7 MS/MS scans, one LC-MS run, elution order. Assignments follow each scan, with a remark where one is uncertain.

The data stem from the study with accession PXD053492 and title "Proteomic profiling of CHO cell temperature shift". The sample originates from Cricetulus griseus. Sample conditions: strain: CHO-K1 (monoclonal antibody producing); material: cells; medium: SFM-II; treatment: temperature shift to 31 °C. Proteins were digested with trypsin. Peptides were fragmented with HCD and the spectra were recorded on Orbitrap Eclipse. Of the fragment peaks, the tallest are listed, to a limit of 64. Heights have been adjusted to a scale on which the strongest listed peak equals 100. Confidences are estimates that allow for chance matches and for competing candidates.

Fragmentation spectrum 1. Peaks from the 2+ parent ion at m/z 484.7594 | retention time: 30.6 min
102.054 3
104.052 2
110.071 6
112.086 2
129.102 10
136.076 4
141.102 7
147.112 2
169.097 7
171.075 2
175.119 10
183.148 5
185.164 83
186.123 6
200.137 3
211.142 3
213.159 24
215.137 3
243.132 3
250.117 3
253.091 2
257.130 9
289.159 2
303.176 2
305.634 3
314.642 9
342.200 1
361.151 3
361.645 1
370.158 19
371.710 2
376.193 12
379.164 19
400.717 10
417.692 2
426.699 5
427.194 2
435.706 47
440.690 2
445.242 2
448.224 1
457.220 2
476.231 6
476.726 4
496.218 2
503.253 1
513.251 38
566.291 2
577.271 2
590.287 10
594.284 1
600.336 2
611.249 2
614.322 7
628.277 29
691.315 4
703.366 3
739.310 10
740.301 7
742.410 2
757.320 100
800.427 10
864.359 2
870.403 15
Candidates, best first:
* PAPLSAEQR (moderate, 80%)
Peak annotations: 102.054 (E immonium), 112.086 (R-NH3 immonium), 141.102 (a2), 169.097 (b2), 175.119 (y1), 303.176 (y2), 400.717 (y7 2+), 503.253 (y4), 590.287 (y5), 703.366 (y6), 800.427 (y7)

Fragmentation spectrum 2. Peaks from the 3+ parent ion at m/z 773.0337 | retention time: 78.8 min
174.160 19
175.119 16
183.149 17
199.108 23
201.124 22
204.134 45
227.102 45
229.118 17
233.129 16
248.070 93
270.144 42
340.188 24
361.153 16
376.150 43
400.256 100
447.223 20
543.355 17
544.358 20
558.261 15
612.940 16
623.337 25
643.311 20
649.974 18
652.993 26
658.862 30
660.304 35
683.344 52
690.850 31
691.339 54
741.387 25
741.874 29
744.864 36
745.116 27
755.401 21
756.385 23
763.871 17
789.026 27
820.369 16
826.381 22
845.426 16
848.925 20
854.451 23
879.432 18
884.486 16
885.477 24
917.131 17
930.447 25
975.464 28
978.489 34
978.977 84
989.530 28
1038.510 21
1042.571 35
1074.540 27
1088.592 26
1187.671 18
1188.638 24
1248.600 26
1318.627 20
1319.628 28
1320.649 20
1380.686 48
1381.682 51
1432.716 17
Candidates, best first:
* SC[+57.0215]LPYDVTPEQALSHSEVQ[+0.9840]R (very low, 25%)
* SC[+57.0215]LPYDVTPEQ[+0.9840]ALSHSEVQR (very low, 20%)
Peak annotations (first sequence): 175.119 (y1), 248.070 (b2), 361.153 (b3), 376.150 (internal PYD), 691.339 (y12 2+), 741.874 (y13 2+), 826.381 (y7-NH3), 848.925 (y15 2+), 930.447 (y16 2+), 978.977 (y17 2+), 1381.682 (y12)

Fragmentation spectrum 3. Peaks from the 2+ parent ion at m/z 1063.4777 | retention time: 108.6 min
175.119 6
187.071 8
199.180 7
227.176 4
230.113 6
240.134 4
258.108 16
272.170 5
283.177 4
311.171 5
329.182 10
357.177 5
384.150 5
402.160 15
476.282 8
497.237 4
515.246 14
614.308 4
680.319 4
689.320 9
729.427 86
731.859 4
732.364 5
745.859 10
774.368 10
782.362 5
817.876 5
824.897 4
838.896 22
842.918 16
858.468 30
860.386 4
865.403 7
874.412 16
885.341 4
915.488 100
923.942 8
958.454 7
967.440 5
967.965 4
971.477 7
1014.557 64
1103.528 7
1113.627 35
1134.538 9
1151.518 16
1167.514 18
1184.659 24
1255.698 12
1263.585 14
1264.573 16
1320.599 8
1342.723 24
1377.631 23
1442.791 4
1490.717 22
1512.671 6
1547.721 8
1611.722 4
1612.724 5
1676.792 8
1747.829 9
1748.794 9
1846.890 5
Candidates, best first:
* SGDAAIVDMVPGKPM[+15.9949]C[+57.0215]VESF (moderate, 70%)
Peak annotations: 384.150 (b5-H2O), 402.160 (b5), 497.237 (b6-H2O), 515.246 (b6), 614.308 (b7), 860.386 (b9), 885.341 (y7), 1167.514 (y10), 1512.671 (y13), 1547.721 (y14-CH4SO), 1611.722 (y14), 1612.724 (y14 M+1)

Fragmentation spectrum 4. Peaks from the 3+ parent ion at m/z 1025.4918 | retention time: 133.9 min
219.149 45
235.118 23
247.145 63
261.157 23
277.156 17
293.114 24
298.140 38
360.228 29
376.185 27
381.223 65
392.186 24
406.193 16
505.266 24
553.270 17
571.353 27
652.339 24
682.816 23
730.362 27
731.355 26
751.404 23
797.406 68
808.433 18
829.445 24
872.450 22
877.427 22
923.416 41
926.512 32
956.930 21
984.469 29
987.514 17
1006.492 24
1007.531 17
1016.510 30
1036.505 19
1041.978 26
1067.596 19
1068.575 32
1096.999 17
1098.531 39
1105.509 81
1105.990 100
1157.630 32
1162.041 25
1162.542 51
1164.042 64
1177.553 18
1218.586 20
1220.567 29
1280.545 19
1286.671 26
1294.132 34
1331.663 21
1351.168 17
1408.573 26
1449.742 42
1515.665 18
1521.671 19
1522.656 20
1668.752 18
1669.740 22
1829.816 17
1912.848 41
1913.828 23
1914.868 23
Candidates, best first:
* VFLYEVLPEAPFFLEC[+57.0215]NSFTSSDPHK via the M+1 peak (high, 90%)
Elemental formula: C144H205N31O42S | Share of listed intensity explained: 33% | Order taken from the database: V1-F2, Y4-E5, P8-A10, P11-F12, E15-D23, P24-K26
Peak annotations: 219.149 (a2), 247.145 (b2), 298.140 (internal PEA), 360.228 (b3), 381.223 (y3), 505.266 (internal LYEV), 553.270 (internal FLYE), 652.339 (b5), 751.404 (b6), 956.930 (y16 2+), 1096.999 (y19-NH3 2+), 1105.509 (y19 2+), 1162.041 (y20 2+), 1162.542 (y20 2+ M+1), 1408.573 (y12), 1521.671 (y13), 1668.752 (y14), 1912.848 (y16)

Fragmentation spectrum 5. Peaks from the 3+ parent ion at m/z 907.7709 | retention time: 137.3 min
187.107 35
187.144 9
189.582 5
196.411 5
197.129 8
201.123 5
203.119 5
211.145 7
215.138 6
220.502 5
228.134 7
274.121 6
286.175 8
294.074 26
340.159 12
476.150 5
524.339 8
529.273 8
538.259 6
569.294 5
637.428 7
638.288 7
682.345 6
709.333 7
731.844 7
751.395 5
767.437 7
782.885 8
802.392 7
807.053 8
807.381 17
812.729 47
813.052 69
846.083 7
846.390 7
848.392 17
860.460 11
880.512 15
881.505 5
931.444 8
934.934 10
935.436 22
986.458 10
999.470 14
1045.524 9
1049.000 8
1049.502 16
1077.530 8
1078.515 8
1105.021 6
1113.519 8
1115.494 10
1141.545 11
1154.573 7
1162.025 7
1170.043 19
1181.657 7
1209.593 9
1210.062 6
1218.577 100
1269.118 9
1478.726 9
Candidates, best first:
* SVVPGGGAVEAALSIYLENYATSMGSR and a sodium ion in place of a proton (+21.982 Da), position not fixed by the fragments (low, 40%)
Peak annotations: 187.107 (b2), 228.134 (internal GAV), 286.175 (b3), 340.159 (internal PGGGA), 638.288 (y6), 709.333 (y7), 807.381 (y14 2+), 934.934 (y17 2+), 935.436 (y17 2+ M+1), 999.470 (y18 2+), 1049.000 (y19 2+), 1049.502 (y19 2+ M+1), 1141.545 (y22 2+), 1170.043 (y23 2+), 1209.593 (y24-H2O 2+), 1210.062 (y24-NH3 2+), 1218.577 (y24 2+)

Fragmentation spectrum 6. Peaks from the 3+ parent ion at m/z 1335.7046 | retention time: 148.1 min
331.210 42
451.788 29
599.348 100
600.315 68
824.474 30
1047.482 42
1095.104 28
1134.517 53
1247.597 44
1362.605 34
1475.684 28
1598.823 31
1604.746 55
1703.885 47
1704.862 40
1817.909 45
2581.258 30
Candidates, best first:
* LRSEIPPALISLGEGLITAGAQ[+0.9840]LVELDLSDNAFGPDGVR (high, 85%)
Elemental formula: C177H290N46O59 | Share of listed intensity explained: 72% | Order taken from the database: L1-I5, P6-Q22, L23-V24, D30-F33, G34-D36, G37-R39
Peak annotations: 331.210 (y3), 599.348 (b5), 600.315 (y6), 1047.482 (y10), 1095.104 (b22 2+), 1134.517 (y11), 1247.597 (y12), 1362.605 (y13), 1475.684 (y14), 1604.746 (y15), 1703.885 (y34 2+)

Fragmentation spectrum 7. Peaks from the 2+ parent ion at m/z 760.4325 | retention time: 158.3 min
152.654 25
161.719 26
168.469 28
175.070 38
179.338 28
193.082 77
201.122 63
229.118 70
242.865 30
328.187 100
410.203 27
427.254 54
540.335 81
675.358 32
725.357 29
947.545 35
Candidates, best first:
* DLVVLLFETALLSS (high, 90%)
Elemental formula: C71H118N14O22 | Share of listed intensity explained: 65% | Order taken from the database: D1-L2, L6-L12
Peak annotations: 175.070 (y2-H2O), 193.082 (y2), 201.122 (a2), 229.118 (b2), 328.187 (b3), 427.254 (b4), 540.335 (b5)